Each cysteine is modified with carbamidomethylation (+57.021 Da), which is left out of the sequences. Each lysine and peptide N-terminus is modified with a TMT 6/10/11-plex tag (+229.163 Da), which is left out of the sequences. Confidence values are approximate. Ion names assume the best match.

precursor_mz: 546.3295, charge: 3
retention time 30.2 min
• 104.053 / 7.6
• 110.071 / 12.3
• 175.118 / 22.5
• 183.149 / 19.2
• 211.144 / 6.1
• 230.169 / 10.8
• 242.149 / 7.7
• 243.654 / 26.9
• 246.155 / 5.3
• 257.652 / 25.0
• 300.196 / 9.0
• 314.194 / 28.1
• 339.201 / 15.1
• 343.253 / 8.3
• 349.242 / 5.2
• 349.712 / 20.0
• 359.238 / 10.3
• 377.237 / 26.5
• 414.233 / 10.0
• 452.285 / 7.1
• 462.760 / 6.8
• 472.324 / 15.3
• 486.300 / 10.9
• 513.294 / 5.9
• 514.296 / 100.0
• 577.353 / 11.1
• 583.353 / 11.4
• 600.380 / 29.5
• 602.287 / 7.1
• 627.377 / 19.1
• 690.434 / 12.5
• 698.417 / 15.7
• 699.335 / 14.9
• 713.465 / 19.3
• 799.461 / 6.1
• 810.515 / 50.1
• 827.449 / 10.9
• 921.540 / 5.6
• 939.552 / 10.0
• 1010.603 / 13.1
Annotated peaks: 110.071 [imm. H], 175.118 [y1], 183.149 [int. PL-28], 211.144 [int. PL], 230.169 [cleaved tag], 242.149 [int. LQ], 246.155 [y2], 257.652 [b2(2+)], 314.194 [b3(2+)], 339.201 [int. PLQ], 349.242 [a1], 349.712 [b4(2+)], 359.238 [y3], 377.237 [b1], 414.233 [b5(2+)], 452.285 [int. PLQL], 462.760 [b6(2+)], 472.324 [y4], 486.300 [a2], 514.296 [b2], 583.353 [y5-17], 600.380 [y5], 627.377 [b3], 698.417 [b4], 713.465 [y6], 810.515 [y7], 921.540 [y8-18], 939.552 [y8], 1010.603 [y9]
Top hit: FHLAEPLQLLAR 0.99
PTMs: only the fixed ones | Chemical formula: C74[13C]4H126N19[15N]O18 | Calculated mass: 1635.9664 Da | Protein's organism: Gallus gallus

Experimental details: Origin (species): Gallus gallus. Recorded for this sample: strain: specific-pathogen-free chicken; material: bursa of Fabricius; fraction: 5. Proteolysis: trypsin. Which instrument and fragmentation? Q Exactive Plus and HCD.